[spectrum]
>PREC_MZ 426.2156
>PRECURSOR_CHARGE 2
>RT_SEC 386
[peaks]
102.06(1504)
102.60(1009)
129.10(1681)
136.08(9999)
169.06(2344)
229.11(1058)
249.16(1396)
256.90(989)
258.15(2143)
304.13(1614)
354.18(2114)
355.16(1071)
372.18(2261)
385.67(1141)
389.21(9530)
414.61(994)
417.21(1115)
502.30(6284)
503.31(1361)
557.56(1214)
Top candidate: EGYINQK 0.90
Chemical formula: C37H58N10O13
Precursor error: -2.2 ppm
Explained intensity: 73%
Bond coverage: 2 of 6
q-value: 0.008
Taxon: Eubacterium maltosivorans
Residues the ladder does not order: E1-Y3, N5-K7
Ion assignments:
* 102.06 = a1
* 129.10 = y1-18
* 136.08 = Imm-Y
* 169.06 = b2-18
* 258.15 = y2-17
* 372.18 = y3-17
* 389.21 = y3
* 417.21 = prec-18^2+
* 502.30 = y4

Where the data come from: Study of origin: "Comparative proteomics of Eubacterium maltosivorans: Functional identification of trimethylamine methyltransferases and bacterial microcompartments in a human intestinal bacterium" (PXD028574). The sample was taken from Eubacterium maltosivorans. The proteins had been digested by trypsin. Acquisition: HCD on Orbitrap Exploris 480.